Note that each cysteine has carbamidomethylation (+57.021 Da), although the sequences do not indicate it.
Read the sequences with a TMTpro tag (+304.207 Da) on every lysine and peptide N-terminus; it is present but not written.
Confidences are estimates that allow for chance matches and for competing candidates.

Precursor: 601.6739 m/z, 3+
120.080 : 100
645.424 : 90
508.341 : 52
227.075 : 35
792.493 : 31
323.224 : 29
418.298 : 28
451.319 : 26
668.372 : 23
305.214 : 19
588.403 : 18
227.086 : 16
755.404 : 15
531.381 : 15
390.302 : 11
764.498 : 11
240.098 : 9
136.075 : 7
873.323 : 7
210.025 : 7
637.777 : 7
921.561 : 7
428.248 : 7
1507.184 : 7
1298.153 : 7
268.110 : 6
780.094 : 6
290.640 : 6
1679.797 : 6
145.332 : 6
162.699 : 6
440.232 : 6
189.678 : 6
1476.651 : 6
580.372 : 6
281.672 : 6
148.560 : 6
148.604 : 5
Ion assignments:
* 120.08 = immonium F
* 305.21 = whole tag
* 390.30 = a1
* 418.30 = b1
* 451.32 = y1
* 508.34 = y2
* 531.38 = b2
* 588.40 = b3
* 645.42 = b4
* 668.37 = y3
* 755.40 = y4
* 764.50 = a5
* 792.49 = b5
Candidates:
#1 LLGGFQQSCGK (confidence 0.99)
Chemical formula: C67[13C]14H133N17[15N]4O22S | Precursor error: -0.4 ppm | Matched intensity: 67% | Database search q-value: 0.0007 | Source protein: Guanine nucleotide-binding protein-like 3 (Gnl3, Q811S9) | Protein positions: 238-248 | Observed mass: 1802.000 Da

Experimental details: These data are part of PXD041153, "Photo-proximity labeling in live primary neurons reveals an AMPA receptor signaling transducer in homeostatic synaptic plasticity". Sample from Rattus norvegicus. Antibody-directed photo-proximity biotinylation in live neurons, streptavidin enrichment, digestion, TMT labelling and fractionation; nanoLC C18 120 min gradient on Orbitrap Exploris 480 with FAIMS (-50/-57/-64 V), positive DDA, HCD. Sample conditions: material: primary neurons. The digestion used trypsin. Instrument = Orbitrap Exploris 480. Fragment peaks have been charge-reduced to 1+ wherever their charge could be determined.